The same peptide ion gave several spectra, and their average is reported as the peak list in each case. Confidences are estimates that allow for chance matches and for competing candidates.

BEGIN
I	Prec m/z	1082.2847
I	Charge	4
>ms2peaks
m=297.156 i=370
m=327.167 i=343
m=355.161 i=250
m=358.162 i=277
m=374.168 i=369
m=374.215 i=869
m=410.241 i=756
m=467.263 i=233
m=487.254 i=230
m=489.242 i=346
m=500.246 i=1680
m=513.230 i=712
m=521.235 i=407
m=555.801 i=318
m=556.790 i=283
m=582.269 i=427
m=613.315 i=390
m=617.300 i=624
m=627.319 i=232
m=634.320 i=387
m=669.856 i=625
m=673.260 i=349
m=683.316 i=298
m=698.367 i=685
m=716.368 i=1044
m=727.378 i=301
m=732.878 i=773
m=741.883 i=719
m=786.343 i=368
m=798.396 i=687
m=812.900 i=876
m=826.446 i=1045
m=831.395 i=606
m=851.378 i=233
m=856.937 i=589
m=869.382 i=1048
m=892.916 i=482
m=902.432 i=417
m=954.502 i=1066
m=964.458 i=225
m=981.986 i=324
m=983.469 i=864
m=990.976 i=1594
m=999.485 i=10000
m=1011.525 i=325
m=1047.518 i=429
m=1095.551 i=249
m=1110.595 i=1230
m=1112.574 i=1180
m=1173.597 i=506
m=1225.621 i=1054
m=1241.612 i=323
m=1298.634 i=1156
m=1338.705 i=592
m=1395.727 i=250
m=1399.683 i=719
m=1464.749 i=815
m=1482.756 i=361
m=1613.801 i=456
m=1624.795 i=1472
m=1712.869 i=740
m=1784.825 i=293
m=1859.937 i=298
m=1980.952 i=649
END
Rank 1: APGAIGPYVQGVDLGSMVFTSGQIPVC[+57.0215]PQTGEIPADVQDQAR
Posterior probability: 0.99
Mods: carbamidomethylation on C27
Molecular formula: C188H297N51O62S2
Theoretical neutral mass: 4325.1097 Da
Share of listed intensity explained: 78%
Backbone bonds with an ion: 30 of 41
Source protein: Putative reactive intermediate deaminase TdcF (tdcF, P0AGL2)
Organism: Escherichia coli
Order taken from the database: A1-A4, P7-Y8, T20-Q23, P25-V26, P28-Q29, Q40-R42
Peak assignments: [(297.156, "b(4)"), (327.167, "int. PQT"), (374.168, "int. TSGQ"), (374.215, "y(3)"), (410.241, "b(5)"), (467.263, "b(6)"), (489.242, "y(4)"), (500.246, "y(9)(2+)"), (513.230, "int. PQTGE"), (556.790, "y(10)(2+)"), (582.269, "int. PVC[+57.0215]PQ"), (617.300, "y(5)"), (683.316, "int. PVC[+57.0215]PQT"), (716.368, "y(6)"), (727.378, "b(8)"), (812.900, "y(15)(2+)"), (826.446, "b(9)"), (831.395, "y(7)"), (892.916, "y(16)(2+)"), (902.432, "y(8)"), (954.502, "b(10)"), (990.976, "y(18)(2+)"), (999.485, "y(9)"), (1011.525, "b(11)"), (1047.518, "y(19)(2+)"), (1095.551, "y(10)-17"), (1110.595, "b(12)"), (1112.574, "y(10)"), (1225.621, "b(13)"), (1241.612, "y(11)"), (1298.634, "y(12)"), (1338.705, "b(14)"), (1395.727, "b(15)"), (1399.683, "y(13)"), (1464.749, "b(16)-18"), (1482.756, "b(16)"), (1613.801, "b(17)"), (1624.795, "y(15)"), (1712.869, "b(18)"), (1784.825, "y(16)"), (1859.937, "b(19)"), (1980.952, "y(18)")]

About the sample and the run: Species: Escherichia coli. Fragment ions were generated by HCD.